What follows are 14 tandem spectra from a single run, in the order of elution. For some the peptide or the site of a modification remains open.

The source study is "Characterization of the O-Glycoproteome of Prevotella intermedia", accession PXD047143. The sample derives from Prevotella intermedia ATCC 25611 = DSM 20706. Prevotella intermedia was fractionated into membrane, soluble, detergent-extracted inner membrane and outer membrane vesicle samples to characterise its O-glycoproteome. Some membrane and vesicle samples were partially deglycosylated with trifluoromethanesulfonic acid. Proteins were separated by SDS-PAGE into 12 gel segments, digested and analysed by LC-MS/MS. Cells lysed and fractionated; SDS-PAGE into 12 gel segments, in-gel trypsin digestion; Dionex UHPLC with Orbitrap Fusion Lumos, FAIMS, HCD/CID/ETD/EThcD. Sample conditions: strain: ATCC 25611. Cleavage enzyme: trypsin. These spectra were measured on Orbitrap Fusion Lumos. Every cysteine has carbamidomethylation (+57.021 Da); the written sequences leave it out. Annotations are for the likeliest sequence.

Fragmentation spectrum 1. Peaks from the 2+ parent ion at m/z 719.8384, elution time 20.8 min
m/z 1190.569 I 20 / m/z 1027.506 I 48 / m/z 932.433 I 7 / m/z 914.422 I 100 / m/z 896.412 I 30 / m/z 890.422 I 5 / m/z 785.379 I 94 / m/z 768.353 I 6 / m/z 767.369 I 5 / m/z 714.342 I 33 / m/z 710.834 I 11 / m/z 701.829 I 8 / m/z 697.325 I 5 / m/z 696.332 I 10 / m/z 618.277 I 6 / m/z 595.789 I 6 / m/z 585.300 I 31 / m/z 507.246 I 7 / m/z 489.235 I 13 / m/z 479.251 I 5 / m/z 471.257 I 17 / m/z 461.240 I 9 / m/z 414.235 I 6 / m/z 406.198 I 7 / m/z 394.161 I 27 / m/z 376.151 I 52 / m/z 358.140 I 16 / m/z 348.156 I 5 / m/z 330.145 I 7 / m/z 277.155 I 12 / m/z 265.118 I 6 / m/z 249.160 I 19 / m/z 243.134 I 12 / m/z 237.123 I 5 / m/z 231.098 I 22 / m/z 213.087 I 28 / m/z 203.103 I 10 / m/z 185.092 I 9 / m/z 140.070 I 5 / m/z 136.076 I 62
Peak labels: 932.433 = y8, 231.098 = b2 +ET, 394.161 = b3 +Y, 507.246 = b4 +L, 414.235 = y3-H2O, 471.257 = y4-H2O, 585.300 = y5-H2O, 714.342 = y6-H2O, 785.379 = y7-H2O, 914.422 = y8-H2O, 1027.506 = y9-H2O, 1190.569 = y10-H2O, 595.789 = y10-H2O++, 213.087 = b2-H2O, 376.151 = b3-H2O, 489.235 = b4-H2O, 618.277 = b5-H2O, 203.103 = a2, 479.251 = a4, 710.834 = p-H2O++, 237.123 = int. TY-CO, 243.134 = int. LE, 249.160 = int. YL-CO, 265.118 = int. TY, 277.155 = int. YL, 406.198 = int. YLE, 136.076 = Y immonium
Plausible peptides:
* ETYLEAENGKDK(ac), 20%
* ETYLEAENGK(ac)DK, 20%
The doubt is over which residue is modified.

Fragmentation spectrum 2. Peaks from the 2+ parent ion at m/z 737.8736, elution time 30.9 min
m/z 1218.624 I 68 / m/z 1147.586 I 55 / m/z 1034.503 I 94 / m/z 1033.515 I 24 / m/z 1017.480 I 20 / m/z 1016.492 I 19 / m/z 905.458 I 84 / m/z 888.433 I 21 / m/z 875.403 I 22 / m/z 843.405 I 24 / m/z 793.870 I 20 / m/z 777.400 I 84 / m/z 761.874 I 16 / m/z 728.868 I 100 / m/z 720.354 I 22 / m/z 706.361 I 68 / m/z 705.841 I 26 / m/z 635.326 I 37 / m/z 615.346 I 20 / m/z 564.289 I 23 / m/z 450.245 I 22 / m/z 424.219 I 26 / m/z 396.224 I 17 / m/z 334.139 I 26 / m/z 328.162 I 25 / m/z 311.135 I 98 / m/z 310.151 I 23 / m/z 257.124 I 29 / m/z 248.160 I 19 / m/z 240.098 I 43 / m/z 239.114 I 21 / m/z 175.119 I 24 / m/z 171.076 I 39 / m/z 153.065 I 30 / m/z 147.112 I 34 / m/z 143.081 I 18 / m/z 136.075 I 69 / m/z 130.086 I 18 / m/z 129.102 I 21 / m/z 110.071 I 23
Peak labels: 175.119 = y1 +R, 450.245 = y3 +FQ, 564.289 = y4 +N, 635.326 = y5 +A, 706.361 = y6 +A, 777.400 = y7 +A, 905.458 = y8 +Q, 1034.503 = y9 +Q(deam), 1147.586 = y10 +L, 1218.624 = y11 +A, 257.124 = b2 +QQ, 328.162 = b3 +A, 888.433 = y8-NH3, 1017.480 = y9-NH3, 239.114 = b2-H2O, 240.098 = b2-NH3, 310.151 = b3-H2O, 311.135 = b3-NH3, 424.219 = b4-NH3, 728.868 = p-H2O++, 143.081 = int. AA
Plausible peptides:
* QQALQ(deam)QAAANFQR, 99%
Bonds covered: 10 of 12
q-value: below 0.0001

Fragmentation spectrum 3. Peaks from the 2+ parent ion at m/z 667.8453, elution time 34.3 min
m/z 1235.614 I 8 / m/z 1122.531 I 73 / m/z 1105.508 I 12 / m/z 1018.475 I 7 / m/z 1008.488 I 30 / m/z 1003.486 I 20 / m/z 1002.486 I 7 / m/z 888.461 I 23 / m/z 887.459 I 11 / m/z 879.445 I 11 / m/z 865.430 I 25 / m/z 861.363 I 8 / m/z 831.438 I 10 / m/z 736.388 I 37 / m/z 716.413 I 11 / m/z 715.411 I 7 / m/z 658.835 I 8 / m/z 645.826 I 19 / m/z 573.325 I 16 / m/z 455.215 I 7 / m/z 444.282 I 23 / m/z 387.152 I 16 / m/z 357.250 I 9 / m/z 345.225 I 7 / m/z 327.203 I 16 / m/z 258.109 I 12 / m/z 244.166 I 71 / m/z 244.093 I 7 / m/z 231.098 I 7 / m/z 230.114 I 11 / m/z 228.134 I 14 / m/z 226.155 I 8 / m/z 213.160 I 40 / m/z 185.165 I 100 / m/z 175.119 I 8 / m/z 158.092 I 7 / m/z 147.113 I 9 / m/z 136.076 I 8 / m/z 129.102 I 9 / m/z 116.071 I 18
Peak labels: 147.113 = y1 +K, 244.166 = y2 +P, 357.250 = y3 +L, 444.282 = y4 +S, 573.325 = y5 +E, 736.388 = y6 +Y, 865.430 = y7 +E, 1008.488 = y8 +E(me), 1122.531 = y9 +N, 1235.614 = y10 +L, 213.160 = b2 +VL, 327.203 = b3 +N, 129.102 = y1-H2O, 226.155 = y2-H2O, 1105.508 = y9-NH3, 185.165 = a2, 658.835 = p-H2O++, 228.134 = int. LN, 230.114 = int. NE(me)-CO, 258.109 = int. NE(me), 387.152 = int. NE(me)E, 136.076 = Y immonium
Plausible peptides:
* VLNE(me)EYESLPK, 65%
* VLNEE(me)YESLPK, 25%
The doubt is over which residue is modified.

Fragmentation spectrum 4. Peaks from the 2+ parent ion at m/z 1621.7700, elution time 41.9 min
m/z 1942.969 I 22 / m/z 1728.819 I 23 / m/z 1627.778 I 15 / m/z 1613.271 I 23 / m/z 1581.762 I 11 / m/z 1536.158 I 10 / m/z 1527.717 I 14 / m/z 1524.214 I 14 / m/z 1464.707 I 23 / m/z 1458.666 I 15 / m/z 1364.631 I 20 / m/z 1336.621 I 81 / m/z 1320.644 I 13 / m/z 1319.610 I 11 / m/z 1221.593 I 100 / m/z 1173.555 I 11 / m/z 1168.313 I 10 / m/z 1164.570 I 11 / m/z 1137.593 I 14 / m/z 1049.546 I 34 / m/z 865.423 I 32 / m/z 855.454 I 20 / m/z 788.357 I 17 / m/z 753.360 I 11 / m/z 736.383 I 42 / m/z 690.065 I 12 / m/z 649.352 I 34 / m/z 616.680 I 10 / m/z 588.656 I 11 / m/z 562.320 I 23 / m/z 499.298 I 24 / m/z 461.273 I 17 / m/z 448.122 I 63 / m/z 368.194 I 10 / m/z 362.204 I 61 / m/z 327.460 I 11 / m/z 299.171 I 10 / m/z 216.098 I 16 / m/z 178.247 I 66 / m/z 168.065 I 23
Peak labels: 362.204 = y3 +SQK, 461.273 = y4 +V, 562.320 = y5 +T, 649.352 = y6 +S, 736.383 = y7 +S, 865.423 = y8 +E, 1049.546 = y10 +AI, 1164.570 = y11 +D, 1221.593 = y12 +G, 1336.621 = y13 +N(deam), 1464.707 = y14 +K, 1627.778 = y15 +Y, 1728.819 = y16 +T, 1942.969 = y18 +TL, 1320.644 = y24++, 299.171 = b3 +AVQ, 1319.610 = y13-NH3, 1527.717 = y28-NH3++, 368.194 = b4-H2O, 788.357 = b8-H2O, 216.098 = int. QS
Plausible peptides:
* AVQSESGFQTTYTLTYKN(deam)GDAIESSTVSQK as its M+1 isotope, 90%
Bonds covered: 16 of 29

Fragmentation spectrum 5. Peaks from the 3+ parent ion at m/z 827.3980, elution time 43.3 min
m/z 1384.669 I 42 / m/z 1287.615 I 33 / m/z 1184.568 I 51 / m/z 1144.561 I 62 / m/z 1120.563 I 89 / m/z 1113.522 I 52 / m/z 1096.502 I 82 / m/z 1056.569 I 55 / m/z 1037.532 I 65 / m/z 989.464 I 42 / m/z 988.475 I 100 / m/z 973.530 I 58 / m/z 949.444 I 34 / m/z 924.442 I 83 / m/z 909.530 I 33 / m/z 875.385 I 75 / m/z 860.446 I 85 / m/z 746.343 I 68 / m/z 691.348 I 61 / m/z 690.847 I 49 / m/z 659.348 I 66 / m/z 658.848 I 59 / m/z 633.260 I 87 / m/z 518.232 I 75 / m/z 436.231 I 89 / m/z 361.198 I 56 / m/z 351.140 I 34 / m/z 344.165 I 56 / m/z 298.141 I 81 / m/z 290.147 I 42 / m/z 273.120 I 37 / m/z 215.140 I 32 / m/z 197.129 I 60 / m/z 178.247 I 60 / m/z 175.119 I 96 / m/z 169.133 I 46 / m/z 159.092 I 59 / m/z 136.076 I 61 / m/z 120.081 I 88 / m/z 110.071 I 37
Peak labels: 175.119 = y1 +R, 290.147 = y2 +D, 518.232 = y4 +NN, 633.260 = y5 +N(deam), 746.343 = y6 +L, 875.385 = y7 +E, 988.475 = y8 +I, 1287.615 = y11 +EGI, 1384.669 = y12 +P, 436.231 = b4, 949.444 = b9, 1096.502 = b10 +F, 273.120 = y2-NH3, 298.141 = int. APE, 110.071 = H immonium, 120.081 = F immonium
Plausible peptides:
* LNHAPEATDFPEGIIELN(deam)NNDR, 65%
* LNHAPEATDFPEGIIELNNN(deam)DR, 30%
The doubt is over which residue is modified.
Protein match: Peptidase (CTM50_06560, A0A2D3NEK4)
Location: 650-671
Protein's organism: Prevotella intermedia

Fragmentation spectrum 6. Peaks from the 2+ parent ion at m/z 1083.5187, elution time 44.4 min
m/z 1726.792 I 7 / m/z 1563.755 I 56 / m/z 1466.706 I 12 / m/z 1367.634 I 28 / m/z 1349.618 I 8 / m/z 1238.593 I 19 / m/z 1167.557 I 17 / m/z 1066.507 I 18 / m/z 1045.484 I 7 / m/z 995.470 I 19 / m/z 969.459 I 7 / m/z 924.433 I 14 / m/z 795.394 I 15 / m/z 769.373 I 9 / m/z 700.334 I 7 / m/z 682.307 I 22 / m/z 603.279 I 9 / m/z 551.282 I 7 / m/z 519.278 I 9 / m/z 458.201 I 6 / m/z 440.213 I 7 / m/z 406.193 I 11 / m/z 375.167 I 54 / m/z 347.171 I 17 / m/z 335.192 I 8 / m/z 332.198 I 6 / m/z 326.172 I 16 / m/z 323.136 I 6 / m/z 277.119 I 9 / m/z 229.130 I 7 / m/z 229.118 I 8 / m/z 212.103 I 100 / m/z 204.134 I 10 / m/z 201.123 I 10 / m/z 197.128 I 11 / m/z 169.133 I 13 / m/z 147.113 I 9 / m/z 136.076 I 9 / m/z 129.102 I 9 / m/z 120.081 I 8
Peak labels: 147.113 = y1 +K, 204.134 = y2 +G, 406.193 = y4 +SD, 519.278 = y5 +L, 682.307 = y6 +M(diox), 795.394 = y7 +I, 924.433 = y8 +E, 995.470 = y9 +A, 1066.507 = y10 +A, 1167.557 = y11 +T, 1238.593 = y12 +A, 1367.634 = y13 +E, 1466.706 = y14 +V, 1563.755 = y15 +P, 969.459 = y18++ +PNY, 229.118 = b2 +VE, 326.172 = b3 +P, 440.213 = b4 +N, 603.279 = b5 +Y, 700.334 = b6 +P, 129.102 = y1-H2O, 1349.618 = y13-H2O, 201.123 = a2, 169.133 = int. PV-CO, 197.128 = int. PV, 212.103 = int. PN, 277.119 = int. IM(diox), 375.167 = int. PNY, 136.076 = Y immonium
Plausible peptides:
* VEPNYPVEATAAEIM(diox)LSDGK, 90%
Bonds covered: 17 of 19
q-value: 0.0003

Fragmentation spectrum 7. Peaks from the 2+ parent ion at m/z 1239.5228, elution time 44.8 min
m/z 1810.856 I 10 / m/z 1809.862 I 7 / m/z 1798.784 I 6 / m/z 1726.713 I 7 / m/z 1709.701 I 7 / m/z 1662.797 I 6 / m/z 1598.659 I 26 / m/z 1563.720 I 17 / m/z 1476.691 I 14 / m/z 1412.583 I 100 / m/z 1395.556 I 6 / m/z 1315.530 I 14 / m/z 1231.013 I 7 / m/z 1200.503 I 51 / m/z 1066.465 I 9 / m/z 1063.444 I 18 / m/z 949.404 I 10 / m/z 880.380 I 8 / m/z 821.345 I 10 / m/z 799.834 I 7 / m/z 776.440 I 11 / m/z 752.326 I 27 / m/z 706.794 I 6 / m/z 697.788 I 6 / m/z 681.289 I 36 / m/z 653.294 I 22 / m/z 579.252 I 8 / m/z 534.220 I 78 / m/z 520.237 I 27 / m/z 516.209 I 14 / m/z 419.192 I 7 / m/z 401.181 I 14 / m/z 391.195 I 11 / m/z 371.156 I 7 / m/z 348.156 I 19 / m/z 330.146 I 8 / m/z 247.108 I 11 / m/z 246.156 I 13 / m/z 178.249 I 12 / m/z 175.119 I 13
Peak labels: 175.119 = y1 +R, 391.195 = y3 +SE, 520.237 = y4 +E, 821.345 = y6 +WD, 949.404 = y7 +Q, 1063.444 = y8 +N, 1200.503 = y9 +H, 1315.530 = y10 +D, 1412.583 = y11 +P, 706.794 = y11++, 1598.659 = y12 +W, 799.834 = y12++, 1726.713 = y13 +Q, 247.108 = b2 +(+26)-YG, 348.156 = b3 +T, 419.192 = b4 +A, 534.220 = b5 +D, 681.289 = b6 +F, 752.326 = b7 +A, 880.380 = b8 +Q, 1066.465 = b9 +W, 1395.556 = y11-NH3, 697.788 = y11-H2O++, 1709.701 = y13-NH3, 330.146 = b3-H2O, 401.181 = b4-H2O, 516.209 = b5-H2O, 653.294 = a6, 1231.013 = p-NH3++
Plausible peptides:
* (+26)-YGTADFAQWPDHNQWDESER, 90%
Bonds covered: 16 of 19
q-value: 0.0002

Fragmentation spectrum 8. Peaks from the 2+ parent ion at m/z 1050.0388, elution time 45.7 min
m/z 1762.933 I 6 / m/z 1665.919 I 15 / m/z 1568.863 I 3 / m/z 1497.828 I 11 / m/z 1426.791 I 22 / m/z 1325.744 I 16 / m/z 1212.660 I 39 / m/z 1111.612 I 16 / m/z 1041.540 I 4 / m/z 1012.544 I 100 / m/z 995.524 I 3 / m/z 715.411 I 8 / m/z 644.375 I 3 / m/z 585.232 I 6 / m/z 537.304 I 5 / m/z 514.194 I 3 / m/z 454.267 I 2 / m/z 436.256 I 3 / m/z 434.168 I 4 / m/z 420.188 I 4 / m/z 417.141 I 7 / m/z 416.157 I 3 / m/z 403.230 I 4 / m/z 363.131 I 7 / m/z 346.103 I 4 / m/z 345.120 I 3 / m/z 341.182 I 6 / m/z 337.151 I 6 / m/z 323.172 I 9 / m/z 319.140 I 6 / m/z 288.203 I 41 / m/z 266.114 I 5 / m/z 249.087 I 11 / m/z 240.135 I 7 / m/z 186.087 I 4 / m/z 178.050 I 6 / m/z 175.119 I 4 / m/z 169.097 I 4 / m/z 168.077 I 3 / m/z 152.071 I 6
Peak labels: none
Plausible peptides: none found

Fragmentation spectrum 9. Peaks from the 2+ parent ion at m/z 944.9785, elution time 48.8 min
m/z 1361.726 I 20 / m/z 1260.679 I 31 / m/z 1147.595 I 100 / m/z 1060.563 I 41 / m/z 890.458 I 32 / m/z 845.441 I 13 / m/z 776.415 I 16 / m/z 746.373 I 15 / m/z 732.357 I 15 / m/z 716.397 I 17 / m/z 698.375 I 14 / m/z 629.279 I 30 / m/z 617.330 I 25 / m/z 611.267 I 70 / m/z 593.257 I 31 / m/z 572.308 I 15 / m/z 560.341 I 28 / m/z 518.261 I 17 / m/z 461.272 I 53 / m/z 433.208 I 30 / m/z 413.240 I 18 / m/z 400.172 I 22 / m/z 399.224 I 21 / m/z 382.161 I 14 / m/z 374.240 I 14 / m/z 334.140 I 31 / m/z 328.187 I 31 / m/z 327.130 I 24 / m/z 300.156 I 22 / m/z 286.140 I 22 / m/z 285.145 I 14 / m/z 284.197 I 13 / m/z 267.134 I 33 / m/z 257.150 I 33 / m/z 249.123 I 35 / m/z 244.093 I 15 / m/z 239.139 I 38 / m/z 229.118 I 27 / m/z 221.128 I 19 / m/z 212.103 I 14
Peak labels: 374.240 = y3 +NLK, 461.272 = y4 +S, 560.341 = y5 +V, 776.415 = y7 +TD, 890.458 = y8 +N, 1060.563 = y10 +GL, 1147.595 = y11 +S, 1260.679 = y12 +I, 1361.726 = y13 +T, 285.145 = b2 +(ac)-EL, 400.172 = b3 +D, 629.279 = b5 +QT, 267.134 = b2-H2O, 382.161 = b3-H2O, 611.267 = b5-H2O, 257.150 = a2, 229.118 = int. LD, 244.093 = int. DQ
Plausible peptides:
* (ac)-ELDQTISGLNTDVSNLK, 65%

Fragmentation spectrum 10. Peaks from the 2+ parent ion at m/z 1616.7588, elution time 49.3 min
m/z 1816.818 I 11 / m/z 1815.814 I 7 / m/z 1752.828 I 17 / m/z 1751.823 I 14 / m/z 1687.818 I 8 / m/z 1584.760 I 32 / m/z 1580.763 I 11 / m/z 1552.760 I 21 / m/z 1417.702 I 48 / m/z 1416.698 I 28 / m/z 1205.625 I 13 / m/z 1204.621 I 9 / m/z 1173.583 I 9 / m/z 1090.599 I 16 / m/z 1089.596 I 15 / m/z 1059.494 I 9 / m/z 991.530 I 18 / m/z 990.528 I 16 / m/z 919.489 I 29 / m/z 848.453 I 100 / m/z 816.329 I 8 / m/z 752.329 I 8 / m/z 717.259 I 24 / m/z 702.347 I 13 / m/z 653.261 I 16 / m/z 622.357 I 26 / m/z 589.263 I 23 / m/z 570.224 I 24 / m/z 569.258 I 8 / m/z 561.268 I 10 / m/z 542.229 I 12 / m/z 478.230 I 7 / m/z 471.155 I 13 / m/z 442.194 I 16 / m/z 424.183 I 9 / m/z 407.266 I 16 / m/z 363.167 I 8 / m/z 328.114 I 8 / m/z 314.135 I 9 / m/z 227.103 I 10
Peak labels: 407.266 = y3 +FIK, 622.357 = y5 +SQ, 848.453 = y7 +PE, 919.489 = y8 +A, 990.528 = y9 +A, 1089.596 = y10 +V, 1204.621 = y11 +D, 1416.698 = y13 +PD, 227.103 = b2 +Q(deam)P, 1816.818 = b16, 471.155 = b4-H2O, 570.224 = b5-H2O, 1752.828 = b16-CH4SO, 314.135 = a3, 1584.760 = p-CH4SO++, 328.114 = int. PDD, 363.167 = int. SQF, 442.194 = int. PESQ, 569.258 = int. PDDVAA, 589.263 = int. PESQF, 702.347 = int. PESQFI, 991.530 = y9 isotope, 1090.599 = y10 isotope, 1205.625 = y11 isotope, 1417.702 = y13 isotope
Plausible peptides:
* Q(deam)PDM(ox)VMVAVHLNETAYPDDVAAPESQFIK, 20%
* QPDM(ox)VMVAVHLN(deam)ETAYPDDVAAPESQFIK, 15%
The doubt is over which residue is modified.

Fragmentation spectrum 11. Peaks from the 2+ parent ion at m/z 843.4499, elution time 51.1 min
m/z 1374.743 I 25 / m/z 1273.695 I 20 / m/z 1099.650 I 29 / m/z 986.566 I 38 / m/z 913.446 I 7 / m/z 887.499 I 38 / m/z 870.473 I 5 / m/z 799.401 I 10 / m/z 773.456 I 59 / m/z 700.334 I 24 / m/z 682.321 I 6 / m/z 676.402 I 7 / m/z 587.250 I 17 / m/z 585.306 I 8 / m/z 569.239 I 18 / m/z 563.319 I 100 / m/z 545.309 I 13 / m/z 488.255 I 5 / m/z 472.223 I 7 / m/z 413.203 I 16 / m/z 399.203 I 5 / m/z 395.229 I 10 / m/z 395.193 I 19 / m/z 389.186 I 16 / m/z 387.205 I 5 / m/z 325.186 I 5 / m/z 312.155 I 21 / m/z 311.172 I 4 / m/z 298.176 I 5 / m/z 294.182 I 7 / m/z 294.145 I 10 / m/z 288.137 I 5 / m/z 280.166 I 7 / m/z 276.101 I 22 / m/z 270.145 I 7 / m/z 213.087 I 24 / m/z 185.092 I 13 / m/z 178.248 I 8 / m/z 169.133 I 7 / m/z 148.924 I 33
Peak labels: none
Plausible peptides: none found

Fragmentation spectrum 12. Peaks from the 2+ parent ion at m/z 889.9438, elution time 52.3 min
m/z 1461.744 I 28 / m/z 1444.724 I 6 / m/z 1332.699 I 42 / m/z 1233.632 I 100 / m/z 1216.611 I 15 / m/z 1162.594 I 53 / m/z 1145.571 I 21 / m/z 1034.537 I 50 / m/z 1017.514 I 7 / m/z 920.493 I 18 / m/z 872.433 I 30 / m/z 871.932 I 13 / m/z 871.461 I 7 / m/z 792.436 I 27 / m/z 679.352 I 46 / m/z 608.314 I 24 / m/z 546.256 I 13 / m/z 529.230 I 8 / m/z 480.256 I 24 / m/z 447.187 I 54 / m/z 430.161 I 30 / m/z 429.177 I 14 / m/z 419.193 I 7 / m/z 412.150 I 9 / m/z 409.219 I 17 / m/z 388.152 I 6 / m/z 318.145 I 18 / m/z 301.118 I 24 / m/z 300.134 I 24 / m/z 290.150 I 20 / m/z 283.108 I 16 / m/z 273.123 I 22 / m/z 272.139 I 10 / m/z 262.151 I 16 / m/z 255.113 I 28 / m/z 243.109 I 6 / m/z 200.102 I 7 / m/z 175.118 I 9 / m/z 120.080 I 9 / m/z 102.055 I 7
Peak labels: none
Plausible peptides: no confident match

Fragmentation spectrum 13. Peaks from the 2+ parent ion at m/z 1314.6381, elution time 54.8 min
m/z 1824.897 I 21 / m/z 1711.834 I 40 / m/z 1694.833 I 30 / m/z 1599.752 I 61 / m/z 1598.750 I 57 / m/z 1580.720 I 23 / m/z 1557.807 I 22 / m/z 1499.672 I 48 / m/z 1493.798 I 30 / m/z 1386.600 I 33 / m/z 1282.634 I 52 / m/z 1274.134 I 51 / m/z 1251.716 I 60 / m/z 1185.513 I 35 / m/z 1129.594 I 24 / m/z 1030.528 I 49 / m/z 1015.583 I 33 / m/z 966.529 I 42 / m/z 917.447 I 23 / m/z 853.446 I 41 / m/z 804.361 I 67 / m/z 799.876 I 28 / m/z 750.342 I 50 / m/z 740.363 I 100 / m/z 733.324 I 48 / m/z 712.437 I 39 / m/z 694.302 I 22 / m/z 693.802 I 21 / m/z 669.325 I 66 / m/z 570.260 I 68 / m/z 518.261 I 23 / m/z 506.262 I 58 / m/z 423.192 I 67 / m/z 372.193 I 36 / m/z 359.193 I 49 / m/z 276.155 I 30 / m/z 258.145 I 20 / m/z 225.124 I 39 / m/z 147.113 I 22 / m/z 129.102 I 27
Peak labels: 147.113 = y1 +K, 276.155 = y2 +E, 423.192 = y3 +M(ox), 570.260 = y4 +F, 733.324 = y5 +Y, 804.361 = y6 +A, 917.447 = y7 +I, 1030.528 = y8 +L, 1129.594 = y9 +V, 1557.807 = y13, 1694.833 = y14 +H, 518.261 = b5, 1185.513 = b11, 1386.600 = b13 +SN, 693.802 = b13++, 1499.672 = b14 +L, 750.342 = b14++, 1598.750 = b15 +V, 799.876 = b15++, 1711.834 = b16 +L, 1824.897 = b17 +I, 129.102 = y1-H2O, 258.145 = y2-H2O, 359.193 = y3-CH4SO, 506.262 = y4-CH4SO, 669.325 = y5-CH4SO, 740.363 = y6-CH4SO, 853.446 = y7-CH4SO, 966.529 = y8-CH4SO, 1493.798 = y13-CH4SO, 225.124 = b2-H2O, 372.193 = b3-H2O, 1580.720 = b15-H2O, 1282.634 = p-CH4SO++, 694.302 = b13++ isotope, 1599.752 = b15 isotope
Plausible peptides:
* (ac)-LSFAGADETHNSNLVLIAYFM(ox)EK, 40%

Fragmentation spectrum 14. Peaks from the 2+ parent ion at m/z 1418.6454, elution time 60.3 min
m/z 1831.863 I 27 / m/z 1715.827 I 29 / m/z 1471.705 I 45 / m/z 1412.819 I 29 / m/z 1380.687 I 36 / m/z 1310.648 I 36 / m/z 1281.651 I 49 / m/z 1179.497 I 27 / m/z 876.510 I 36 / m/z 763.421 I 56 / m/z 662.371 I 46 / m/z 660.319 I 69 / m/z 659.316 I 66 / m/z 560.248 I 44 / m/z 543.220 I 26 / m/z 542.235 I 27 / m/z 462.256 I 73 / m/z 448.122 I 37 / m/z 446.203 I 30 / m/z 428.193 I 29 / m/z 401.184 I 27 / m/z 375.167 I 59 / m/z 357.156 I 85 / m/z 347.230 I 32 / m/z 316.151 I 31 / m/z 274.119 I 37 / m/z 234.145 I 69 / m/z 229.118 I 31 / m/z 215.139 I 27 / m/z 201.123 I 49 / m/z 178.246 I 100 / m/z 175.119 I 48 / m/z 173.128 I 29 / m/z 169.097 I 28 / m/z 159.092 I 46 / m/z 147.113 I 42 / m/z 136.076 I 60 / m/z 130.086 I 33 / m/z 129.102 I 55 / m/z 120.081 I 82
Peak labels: 147.113 = y1 +K, 234.145 = y2 +S, 347.230 = y3 +L, 462.256 = y4 +D, 662.371 = y6 +SL, 763.421 = y7 +T, 876.510 = y8 +L, 1831.863 = y17, 446.203 = b4, 560.248 = b5 +N, 659.316 = b6 +V, 129.102 = y1-H2O, 130.086 = y1-NH3, 428.193 = b4-H2O, 542.235 = b5-H2O, 543.220 = b5-NH3, 173.128 = int. VT-CO, 201.123 = int. VT, 215.139 = int. LT, 229.118 = int. LD, 316.151 = int. SLD, 120.081 = F immonium
Plausible peptides:
* FNT(-h2o)TNVTNMNGM(ox)FASCTALTSLDLSK, 20%
* FNTT(-h2o)NVTNMNGM(ox)FASCTALTSLDLSK, 20%
The doubt is over which residue is modified.